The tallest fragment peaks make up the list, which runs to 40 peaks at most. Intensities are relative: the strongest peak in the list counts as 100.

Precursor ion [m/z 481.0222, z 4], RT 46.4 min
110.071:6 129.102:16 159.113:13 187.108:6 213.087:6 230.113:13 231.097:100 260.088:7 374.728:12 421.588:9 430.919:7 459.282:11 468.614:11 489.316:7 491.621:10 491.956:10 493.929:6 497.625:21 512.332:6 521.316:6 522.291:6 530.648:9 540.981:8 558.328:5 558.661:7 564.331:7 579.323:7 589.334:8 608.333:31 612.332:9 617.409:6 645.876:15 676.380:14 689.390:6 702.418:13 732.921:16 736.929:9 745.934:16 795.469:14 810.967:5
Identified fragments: {"231.097": "y2", "512.332": "b4", "589.334": "b9²⁺", "645.876": "b10²⁺", "430.919": "b10³⁺", "702.418": "b11²⁺", "468.614": "b11³⁺", "745.934": "b12²⁺", "497.625": "b12³⁺", "795.469": "b13²⁺", "530.648": "b13³⁺", "564.331": "b14³⁺", "213.087": "y2-H2O", "736.929": "b12-H2O²⁺", "159.113": "internal SV-CO", "187.108": "internal SV", "110.071": "immonium H"}
Call: NRIKVWKDHLISVTPD, 90%
Chemical formula: C87H141N25O24 | Mass error: +0.8 ppm | Intensity explained: 54% | Bonds covered: 7 of 15 | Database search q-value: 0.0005 | Source protein: Inter-alpha-trypsin inhibitor heavy chain H5 (ITIH5, Q86UX2) | Position in protein: 338-353 | Residues whose order the peaks leave open: N1-K4, V5-H9, P15-D16

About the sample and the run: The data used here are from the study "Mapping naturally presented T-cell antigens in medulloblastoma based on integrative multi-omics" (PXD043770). The sample material stems from Homo sapiens. Recorded for this sample: material: brain tumor tissue; clinical group: medulloblastoma; extract: HLA class II immunoprecipitation (Tü39 and L243). There was no protease digestion in this experiment. Spectra were recorded on Orbitrap Fusion Lumos using HCD fragmentation.